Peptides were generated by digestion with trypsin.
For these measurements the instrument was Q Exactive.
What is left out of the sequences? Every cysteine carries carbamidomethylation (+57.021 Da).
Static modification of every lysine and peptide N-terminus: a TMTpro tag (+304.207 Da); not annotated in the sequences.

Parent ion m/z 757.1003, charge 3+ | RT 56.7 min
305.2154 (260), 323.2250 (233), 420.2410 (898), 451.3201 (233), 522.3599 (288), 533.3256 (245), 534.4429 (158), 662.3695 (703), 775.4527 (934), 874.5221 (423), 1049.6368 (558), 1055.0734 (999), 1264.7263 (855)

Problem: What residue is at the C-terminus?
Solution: That is lysine (K).

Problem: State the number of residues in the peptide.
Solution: 15 residues long.

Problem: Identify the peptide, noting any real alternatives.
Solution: DIELVMSQANVSRAK
How sure: confident, 98%

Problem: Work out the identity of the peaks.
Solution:
mz,ion
451.3201,y1 +K
522.3599,y2 +A
1049.6368,y7
1264.7263,y9 +SQ
420.2410,b1 +D
533.3256,b2 +I
662.3695,b3 +E
775.4527,b4 +L
874.5221,b5 +V
305.2154,intact tag

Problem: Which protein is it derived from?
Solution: Nascent polypeptide-associated complex subunit alpha (NACA, Q13765), residues 180 to 194.

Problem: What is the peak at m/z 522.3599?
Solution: The ion y2 gives the peak at m/z 522.3599; it corresponds to the last 2 residues (AK), charge 1+.